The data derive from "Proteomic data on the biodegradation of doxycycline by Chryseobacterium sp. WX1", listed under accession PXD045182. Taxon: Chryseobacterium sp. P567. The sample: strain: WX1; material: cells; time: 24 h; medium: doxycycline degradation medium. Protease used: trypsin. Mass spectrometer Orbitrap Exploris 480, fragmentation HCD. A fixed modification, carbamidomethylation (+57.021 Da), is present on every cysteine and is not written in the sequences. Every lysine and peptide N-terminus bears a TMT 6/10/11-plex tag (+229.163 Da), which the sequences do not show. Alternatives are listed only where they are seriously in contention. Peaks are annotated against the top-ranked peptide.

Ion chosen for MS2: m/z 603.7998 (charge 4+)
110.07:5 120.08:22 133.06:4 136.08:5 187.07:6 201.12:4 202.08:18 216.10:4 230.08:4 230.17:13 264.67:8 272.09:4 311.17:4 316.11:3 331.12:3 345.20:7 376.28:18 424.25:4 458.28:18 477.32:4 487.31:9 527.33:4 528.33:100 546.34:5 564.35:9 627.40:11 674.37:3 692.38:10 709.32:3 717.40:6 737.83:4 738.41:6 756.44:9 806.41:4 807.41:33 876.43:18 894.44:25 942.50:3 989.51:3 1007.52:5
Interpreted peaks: -
Match: unidentified